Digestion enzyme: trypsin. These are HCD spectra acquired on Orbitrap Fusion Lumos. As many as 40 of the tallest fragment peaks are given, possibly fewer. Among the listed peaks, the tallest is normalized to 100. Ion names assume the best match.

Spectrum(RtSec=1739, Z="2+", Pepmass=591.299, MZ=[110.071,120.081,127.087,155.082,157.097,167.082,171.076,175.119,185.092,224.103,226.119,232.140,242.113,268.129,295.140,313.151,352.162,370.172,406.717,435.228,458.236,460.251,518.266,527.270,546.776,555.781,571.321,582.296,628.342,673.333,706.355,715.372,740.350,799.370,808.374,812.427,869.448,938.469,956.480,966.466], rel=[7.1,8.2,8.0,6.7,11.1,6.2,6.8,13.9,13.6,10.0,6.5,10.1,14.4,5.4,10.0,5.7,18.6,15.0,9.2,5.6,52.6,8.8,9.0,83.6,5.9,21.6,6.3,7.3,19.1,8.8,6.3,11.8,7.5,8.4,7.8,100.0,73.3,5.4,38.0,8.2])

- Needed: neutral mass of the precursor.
  The value is 1180.583 Da, the product of (m/z − 1.00728) and 2.

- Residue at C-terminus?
  Arginine (R)

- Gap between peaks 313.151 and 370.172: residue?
  Difference 57.021, in line with glycine (G) (residue mass 57.021).

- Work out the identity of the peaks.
  - 127.09: int GP-CO
- 155.08: int GP
- 157.10: int PS-CO
- 167.08: int PS-H2O
- 175.12: y1
- 185.09: int PS
- 224.10: int GPS-H2O
- 226.12: b3
- 242.11: int GPS
- 295.14: b4-H2O
- 313.15: b4
- 352.16: b5-H2O
- 370.17: b5
- 406.72: y8(2+)
- 435.23: y9(2+)
- 458.24: y4
- 518.27: y11-H2O(2+)
- 527.27: y11(2+)
- 546.78: y12-H2O(2+)
- 555.78: y12(2+)
- 571.32: y5
- 582.30: p-H2O(2+)
- 628.34: y6
- 706.36: b9-H2O
- 715.37: y7
- 812.43: y8
- 869.45: y9
- 938.47: y10-H2O
- 956.48: y10

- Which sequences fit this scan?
  1. AGPSGPSGLPGER (99%)

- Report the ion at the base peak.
  m/z 812.427 = y8; the last 8 residues (PSGLPGER), charge 1+.

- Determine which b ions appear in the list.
  b3, b4 and b5.

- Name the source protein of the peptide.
  Collagen alpha-2(I) chain (COL1A2, P08123), residues 633 to 645.

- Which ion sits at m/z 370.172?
  Ion b5 is the peak at m/z 370.172: the first 5 residues (AGPSG), charge 1+.